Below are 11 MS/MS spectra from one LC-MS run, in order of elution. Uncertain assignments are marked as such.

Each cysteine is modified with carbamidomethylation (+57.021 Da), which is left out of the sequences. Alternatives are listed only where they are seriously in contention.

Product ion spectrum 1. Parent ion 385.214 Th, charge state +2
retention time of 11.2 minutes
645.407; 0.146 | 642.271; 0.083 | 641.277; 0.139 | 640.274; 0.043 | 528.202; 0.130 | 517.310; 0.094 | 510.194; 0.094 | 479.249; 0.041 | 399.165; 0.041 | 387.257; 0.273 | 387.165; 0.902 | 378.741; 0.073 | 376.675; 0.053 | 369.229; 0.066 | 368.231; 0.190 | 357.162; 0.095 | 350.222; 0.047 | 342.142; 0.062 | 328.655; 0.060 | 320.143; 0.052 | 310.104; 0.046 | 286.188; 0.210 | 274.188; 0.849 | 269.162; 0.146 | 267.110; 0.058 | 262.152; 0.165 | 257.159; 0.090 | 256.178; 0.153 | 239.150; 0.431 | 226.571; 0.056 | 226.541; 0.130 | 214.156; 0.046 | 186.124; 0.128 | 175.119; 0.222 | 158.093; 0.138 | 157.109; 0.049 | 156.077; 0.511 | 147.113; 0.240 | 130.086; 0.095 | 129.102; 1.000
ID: none found

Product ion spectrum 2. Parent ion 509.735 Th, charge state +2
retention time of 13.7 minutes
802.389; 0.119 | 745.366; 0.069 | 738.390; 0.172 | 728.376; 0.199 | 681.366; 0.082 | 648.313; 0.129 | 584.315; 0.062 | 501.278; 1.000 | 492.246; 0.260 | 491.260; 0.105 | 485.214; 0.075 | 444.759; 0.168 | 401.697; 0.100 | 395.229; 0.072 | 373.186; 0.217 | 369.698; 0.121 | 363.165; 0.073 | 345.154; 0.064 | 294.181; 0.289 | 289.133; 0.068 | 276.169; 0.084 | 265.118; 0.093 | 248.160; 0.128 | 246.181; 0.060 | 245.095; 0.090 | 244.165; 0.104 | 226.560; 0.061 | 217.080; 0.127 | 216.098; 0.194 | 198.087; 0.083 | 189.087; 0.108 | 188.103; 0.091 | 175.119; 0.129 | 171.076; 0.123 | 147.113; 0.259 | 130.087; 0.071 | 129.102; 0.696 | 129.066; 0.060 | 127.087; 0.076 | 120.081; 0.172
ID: unidentified

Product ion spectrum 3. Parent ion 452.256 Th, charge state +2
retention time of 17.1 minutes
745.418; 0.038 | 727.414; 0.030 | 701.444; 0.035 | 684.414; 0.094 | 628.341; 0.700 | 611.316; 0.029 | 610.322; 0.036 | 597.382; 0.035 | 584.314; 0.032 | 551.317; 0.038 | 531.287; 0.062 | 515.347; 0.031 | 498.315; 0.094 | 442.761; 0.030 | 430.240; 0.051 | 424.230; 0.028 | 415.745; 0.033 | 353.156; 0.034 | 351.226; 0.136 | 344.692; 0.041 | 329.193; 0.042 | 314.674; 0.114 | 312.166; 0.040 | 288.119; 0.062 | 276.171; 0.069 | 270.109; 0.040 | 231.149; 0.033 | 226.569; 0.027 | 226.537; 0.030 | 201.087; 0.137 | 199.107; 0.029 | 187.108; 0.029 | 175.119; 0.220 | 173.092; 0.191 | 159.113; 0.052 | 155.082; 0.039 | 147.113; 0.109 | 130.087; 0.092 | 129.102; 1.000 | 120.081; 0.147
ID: FKPTTPGR
Assignment confidence: very likely, 90%
Alternative assignments: nothing close
Intensity explained: 36%
Labelled peaks:
F immonium 120.081
y1 175.119
b2 276.171
y3-NH3 312.166
y6++ 314.674
y3 329.193
y4 430.240
y5 531.287
y6-NH3 611.316
y6 628.341

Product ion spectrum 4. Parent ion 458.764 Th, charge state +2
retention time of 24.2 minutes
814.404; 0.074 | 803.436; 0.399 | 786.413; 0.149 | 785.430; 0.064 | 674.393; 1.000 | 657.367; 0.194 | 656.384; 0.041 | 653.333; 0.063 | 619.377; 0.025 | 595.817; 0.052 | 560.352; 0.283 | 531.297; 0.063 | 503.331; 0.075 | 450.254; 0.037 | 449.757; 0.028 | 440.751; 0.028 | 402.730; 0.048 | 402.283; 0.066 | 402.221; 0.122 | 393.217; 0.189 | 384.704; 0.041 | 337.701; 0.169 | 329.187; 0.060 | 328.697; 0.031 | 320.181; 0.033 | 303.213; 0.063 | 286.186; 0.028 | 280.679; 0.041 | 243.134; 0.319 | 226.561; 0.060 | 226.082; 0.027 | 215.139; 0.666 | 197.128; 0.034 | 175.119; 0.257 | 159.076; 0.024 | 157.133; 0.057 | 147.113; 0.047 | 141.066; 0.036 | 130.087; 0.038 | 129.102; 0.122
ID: LENKERK
Assignment confidence: toss-up, 55%
Alternative assignments: nothing close
Labelled peaks:
y1-H2O 129.102
y1-NH3 130.087
y1 147.113
a2 215.139
b2 243.134
y4++ 280.679
y2-NH3 286.186
y2 303.213
y5-H2O++ 328.697
y5++ 337.701
y6-H2O++ 393.217
y6++ 402.221
p-H2O++ 449.757
p-NH3++ 450.254
y4 560.352
y5-H2O 656.384
y5-NH3 657.367
y5 674.393
y6-H2O 785.430
y6-NH3 786.413
y6 803.436

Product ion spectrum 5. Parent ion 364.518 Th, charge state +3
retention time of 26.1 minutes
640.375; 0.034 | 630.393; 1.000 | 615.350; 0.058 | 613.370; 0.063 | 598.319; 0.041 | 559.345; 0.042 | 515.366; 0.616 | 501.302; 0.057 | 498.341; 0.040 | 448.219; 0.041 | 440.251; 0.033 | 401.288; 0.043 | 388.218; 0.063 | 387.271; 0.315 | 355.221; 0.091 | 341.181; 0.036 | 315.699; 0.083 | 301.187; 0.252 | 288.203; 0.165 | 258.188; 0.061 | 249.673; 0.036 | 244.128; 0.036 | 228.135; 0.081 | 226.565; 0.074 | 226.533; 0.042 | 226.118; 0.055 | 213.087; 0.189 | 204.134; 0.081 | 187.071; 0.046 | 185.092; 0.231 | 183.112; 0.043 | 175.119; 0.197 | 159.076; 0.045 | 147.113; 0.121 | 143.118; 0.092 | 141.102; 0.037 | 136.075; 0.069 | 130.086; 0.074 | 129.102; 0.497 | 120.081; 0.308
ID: SGEEIKWDK
Assignment confidence: toss-up, 45%
Alternative assignments: nothing close
Labelled peaks:
y1-H2O 129.102
y1-NH3 130.086
y1 147.113
y2-H2O 244.128
y3 448.219

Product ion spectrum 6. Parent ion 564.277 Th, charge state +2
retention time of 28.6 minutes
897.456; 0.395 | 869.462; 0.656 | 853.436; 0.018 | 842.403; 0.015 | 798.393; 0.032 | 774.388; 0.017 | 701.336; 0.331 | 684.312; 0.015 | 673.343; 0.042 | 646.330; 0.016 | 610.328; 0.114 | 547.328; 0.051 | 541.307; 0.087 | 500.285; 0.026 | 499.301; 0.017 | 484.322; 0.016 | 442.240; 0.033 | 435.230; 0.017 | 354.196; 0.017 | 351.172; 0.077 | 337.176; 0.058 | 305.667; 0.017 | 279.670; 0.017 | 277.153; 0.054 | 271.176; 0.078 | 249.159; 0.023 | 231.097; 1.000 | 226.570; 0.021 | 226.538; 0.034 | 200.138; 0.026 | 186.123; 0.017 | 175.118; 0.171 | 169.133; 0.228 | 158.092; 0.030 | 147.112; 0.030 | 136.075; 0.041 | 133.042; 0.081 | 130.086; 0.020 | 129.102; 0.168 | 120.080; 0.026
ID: unknown

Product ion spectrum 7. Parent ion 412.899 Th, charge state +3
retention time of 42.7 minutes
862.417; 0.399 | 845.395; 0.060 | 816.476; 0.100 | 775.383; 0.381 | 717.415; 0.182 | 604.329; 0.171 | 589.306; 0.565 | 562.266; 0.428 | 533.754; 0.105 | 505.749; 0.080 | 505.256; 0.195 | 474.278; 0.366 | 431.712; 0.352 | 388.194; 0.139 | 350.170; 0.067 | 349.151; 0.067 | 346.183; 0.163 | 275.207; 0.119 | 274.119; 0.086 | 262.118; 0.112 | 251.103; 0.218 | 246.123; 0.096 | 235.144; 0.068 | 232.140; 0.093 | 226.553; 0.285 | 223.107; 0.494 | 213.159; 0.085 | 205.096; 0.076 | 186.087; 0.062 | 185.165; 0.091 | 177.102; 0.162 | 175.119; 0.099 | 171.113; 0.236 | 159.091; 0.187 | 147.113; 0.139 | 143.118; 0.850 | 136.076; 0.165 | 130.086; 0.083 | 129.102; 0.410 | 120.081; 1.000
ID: GLSYVLVDDKK
Assignment confidence: near certain, 99%
Alternative assignments: nothing close
Intensity explained: 30%
Labelled peaks:
y1-H2O 129.102
y1-NH3 130.086
Y immonium 136.076
a2 143.118
y1 147.113
b2 171.113
y2 275.207
SYV internal 350.170
y4 505.256
y5 604.329
y6 717.415
y7 816.476
Apparently also in the isolation window: LGGFSWDKNGR [z=3] - y1 175.119, y2 232.140, y3 346.183, y4 474.278, y5 589.306, y6 775.383, y7 862.417

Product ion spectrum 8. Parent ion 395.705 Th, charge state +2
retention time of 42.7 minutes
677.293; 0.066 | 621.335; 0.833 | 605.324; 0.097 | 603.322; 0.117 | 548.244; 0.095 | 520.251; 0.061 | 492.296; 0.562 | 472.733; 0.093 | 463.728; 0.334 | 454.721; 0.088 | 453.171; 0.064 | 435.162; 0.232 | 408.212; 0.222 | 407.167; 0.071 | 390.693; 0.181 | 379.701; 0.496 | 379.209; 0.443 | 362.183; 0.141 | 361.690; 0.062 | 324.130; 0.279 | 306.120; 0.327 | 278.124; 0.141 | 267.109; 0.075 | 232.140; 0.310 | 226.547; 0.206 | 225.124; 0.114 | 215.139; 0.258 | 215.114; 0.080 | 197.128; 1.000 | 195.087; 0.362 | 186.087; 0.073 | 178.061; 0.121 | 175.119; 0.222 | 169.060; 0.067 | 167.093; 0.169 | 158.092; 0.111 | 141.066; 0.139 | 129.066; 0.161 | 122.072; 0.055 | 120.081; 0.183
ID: unassigned

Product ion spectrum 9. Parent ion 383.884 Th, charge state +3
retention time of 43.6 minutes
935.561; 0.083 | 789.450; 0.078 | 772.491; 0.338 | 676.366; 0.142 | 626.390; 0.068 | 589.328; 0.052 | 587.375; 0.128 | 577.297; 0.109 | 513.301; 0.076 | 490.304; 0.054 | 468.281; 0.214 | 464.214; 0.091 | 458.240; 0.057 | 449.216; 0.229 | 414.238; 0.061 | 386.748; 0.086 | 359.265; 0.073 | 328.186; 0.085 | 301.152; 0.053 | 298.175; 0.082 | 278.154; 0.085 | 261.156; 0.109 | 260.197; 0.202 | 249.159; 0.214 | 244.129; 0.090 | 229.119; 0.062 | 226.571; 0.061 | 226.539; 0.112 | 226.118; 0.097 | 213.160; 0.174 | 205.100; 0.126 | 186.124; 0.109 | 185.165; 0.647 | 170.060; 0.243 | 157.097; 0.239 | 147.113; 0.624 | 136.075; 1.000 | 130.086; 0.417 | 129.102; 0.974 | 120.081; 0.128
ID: no reliable match
Seems to contain ions of: VLYGKDIVLK [z=3] - y1 147.113, b2 213.160, y2 260.197, y3 359.265, y5 587.375, b6 676.366, y7 772.491, b7 789.450, y8 935.561

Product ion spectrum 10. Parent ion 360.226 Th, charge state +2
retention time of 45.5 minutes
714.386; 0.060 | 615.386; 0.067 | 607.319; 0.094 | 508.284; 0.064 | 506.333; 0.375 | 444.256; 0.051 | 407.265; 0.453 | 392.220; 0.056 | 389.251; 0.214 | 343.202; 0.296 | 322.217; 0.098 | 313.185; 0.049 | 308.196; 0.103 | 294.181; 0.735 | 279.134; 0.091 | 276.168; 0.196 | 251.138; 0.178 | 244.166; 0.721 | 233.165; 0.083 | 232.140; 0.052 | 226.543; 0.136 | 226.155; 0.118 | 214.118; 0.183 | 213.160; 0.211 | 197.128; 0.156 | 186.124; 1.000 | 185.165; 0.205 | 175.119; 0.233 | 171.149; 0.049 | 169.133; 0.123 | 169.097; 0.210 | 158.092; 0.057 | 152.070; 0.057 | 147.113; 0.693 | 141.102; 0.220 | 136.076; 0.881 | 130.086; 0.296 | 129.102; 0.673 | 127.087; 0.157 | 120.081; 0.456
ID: none found

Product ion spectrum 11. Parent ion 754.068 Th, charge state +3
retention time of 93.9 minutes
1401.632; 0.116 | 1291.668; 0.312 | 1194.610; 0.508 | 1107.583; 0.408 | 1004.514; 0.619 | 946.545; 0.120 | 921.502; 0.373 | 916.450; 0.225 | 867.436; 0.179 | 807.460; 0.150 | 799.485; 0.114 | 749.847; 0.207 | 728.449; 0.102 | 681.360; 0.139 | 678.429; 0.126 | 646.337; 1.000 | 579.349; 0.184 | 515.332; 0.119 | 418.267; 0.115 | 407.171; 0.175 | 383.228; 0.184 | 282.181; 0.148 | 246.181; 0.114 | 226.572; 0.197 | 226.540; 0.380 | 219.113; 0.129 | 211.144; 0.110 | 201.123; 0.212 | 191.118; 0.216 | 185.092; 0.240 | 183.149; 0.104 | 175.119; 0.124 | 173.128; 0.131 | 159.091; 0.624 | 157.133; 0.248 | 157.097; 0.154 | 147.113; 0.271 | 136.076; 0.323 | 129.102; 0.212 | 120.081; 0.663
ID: no confident match

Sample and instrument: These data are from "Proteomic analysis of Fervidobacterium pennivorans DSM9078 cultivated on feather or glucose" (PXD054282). The sample analysed here came from Fervidobacterium pennivorans DSM 9078. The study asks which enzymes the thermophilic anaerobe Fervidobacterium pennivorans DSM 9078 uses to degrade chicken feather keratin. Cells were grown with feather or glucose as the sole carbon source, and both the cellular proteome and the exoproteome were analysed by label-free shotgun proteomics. The sample: strain: DSM 9078; genome: CP003260. Proteins were digested with trypsin. What were the spectra measured on? Orbitrap Exploris 480.